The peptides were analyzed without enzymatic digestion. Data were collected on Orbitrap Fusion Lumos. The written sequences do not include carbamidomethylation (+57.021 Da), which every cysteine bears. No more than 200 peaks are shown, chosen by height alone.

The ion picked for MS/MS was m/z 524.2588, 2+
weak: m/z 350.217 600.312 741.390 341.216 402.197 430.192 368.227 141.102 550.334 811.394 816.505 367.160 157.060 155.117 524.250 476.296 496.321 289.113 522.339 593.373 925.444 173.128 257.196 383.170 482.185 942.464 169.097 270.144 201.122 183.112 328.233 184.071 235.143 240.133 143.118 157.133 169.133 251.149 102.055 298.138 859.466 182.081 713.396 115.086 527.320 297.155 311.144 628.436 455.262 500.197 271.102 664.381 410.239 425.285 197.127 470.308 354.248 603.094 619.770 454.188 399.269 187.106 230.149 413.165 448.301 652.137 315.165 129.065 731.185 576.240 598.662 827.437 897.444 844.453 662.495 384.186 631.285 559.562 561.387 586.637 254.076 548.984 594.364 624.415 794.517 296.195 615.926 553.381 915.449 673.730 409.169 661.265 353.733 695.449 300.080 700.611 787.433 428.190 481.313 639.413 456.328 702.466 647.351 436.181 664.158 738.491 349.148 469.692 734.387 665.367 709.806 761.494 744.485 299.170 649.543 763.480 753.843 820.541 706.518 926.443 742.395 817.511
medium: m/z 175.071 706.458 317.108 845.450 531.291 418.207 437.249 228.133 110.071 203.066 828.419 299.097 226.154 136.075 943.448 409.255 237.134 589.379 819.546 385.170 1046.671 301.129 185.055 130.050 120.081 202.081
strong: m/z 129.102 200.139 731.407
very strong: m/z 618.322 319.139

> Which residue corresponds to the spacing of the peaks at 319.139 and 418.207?
The residue matching the gap of 99.068 is valine (V), residue mass 99.068.

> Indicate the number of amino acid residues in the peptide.
9 residues.

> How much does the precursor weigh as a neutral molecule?
1046.503 Da, from (m/z − 1.00728) × 2.

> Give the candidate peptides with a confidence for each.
{"DSNISLVHY": 0.99}

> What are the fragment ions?
imm(H) 110.071
imm(Y) 136.075
int(IS-28) 173.128
a2 175.071
y1 182.081
int(IS-18) 183.112
int(SN-18) 184.071
b2-18 185.055
int(NI-28) 200.139
int(IS) 201.122
int(SN) 202.081
b2 203.066
int(NI) 228.133
int(VH) 237.134
a3 289.113
int(SNI-18) 297.155
b3-18 299.097
b3-17 300.080
y2-18 301.129
int(SNI) 315.165
b3 317.108
y2 319.139
int(LVH) 350.217
a4 402.197
b4-17 413.165
y3 418.207
b4 430.192
int(SLVH) 437.249
b5-17 500.197
y4 531.291
y5-18 600.312
y5 618.322
y6-18 713.396
y6 731.407
y7-18 827.437
y7-17 828.419
y7 845.450
y8-17 915.449

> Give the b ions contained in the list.
b2, b3 and b4.